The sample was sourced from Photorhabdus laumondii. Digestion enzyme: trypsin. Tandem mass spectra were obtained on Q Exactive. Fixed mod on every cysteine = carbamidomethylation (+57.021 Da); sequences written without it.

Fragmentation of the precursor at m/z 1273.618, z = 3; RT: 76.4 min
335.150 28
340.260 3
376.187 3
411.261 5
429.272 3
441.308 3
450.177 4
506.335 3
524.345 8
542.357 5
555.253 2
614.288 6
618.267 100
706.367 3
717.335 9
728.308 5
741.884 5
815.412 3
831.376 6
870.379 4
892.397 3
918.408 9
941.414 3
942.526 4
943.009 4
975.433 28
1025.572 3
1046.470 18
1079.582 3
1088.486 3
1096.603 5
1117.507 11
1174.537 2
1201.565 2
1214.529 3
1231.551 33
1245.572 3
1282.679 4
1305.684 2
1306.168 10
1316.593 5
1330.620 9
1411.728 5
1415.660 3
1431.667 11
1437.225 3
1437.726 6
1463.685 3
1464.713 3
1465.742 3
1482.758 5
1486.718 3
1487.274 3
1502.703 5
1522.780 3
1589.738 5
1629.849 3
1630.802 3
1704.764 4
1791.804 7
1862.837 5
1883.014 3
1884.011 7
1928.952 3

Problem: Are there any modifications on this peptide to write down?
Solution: No, none to report.

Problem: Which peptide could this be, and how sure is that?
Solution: LLITTPNNSAAWEAFLDVASDSATVNAAGSNVPADCR (high, 99%)

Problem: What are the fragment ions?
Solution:
y5: 618.27
y12: 1231.55
y2: 335.15
y9: 975.43
y10: 1046.47
y14: 1431.67
y11: 1117.51
y13: 1330.62
y6: 717.34
y8: 918.41
b5-H2O: 524.35
y18: 1791.80
y7: 831.38
b11: 1096.60
y19: 1862.84
b5: 542.36
y16: 1589.74
y15: 1502.70
b14: 1482.76
b13: 1411.73
b12: 1282.68
y3: 450.18
y17: 1704.76
b3: 340.26
internal-LITT: 429.27
b10: 1025.57
b4: 441.31
internal-FLD: 376.19
y12-NH3: 1214.53
b11-NH3: 1079.58
b14-NH3: 1465.74
internal-PNNSAA: 555.25

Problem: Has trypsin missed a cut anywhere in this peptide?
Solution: No site was missed.

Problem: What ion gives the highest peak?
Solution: m/z 618.267 corresponds to y5, i.e. the last 5 residues (PADCR), charge 1+.